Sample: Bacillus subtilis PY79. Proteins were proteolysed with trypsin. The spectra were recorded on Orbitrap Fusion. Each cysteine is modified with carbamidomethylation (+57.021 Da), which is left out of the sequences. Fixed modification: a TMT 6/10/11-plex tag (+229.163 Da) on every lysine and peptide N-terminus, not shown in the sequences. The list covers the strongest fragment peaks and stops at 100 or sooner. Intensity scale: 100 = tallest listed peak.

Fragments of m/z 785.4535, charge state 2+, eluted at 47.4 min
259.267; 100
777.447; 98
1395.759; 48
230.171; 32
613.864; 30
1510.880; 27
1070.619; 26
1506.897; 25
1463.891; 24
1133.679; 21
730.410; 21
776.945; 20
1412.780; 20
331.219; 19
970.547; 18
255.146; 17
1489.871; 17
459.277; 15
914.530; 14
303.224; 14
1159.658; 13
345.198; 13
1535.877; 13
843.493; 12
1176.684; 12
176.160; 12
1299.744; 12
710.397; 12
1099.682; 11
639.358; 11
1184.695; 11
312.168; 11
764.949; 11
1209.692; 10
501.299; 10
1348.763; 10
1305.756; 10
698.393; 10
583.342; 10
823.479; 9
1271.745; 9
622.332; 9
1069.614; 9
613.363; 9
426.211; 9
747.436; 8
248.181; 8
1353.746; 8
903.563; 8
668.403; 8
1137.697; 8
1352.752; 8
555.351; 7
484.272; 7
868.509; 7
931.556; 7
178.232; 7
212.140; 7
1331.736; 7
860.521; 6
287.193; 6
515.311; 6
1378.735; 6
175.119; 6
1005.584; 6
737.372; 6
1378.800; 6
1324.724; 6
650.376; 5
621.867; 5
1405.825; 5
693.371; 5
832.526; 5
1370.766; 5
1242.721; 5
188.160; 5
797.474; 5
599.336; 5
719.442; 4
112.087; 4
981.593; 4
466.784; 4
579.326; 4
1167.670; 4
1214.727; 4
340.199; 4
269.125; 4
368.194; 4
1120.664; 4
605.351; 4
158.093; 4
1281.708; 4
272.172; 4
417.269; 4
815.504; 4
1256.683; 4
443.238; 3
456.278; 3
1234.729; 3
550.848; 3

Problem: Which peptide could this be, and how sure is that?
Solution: DRVFIAPVGGGPR (99%)

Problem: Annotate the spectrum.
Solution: 230.171 (intact tag); 730.410 (b4-NH3); 776.945 (parent-NH3^2); 970.547 (y10); 255.146 (y2-NH3); 914.530 (b6-NH3); 345.198 (b1); 843.493 (b5-NH3); 710.397 (y8); 639.358 (y7); 1184.695 (b9); 312.168 (y3-NH3); 501.299 (b2); 583.342 (b3-NH3); 823.479 (y9); 622.332 (y7-NH3); 1069.614 (y11); 613.363 (y12^2); 426.211 (y5-NH3); 747.436 (b4); 903.563 (a6); 484.272 (b2-NH3); 931.556 (b6); 860.521 (b5); 175.119 (y1); 693.371 (y8-NH3); 832.526 (a5); 719.442 (a4); 112.087 (imm(R-NH3)); 1167.670 (b9-NH3); 269.125 (GGGP internal); 368.194 (PVGGG internal); 158.093 (y1-NH3); 1281.708 (b11-NH3); 272.172 (y2); 443.238 (y5)

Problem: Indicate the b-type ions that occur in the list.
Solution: b1, b2, b4, b5, b6 and b9.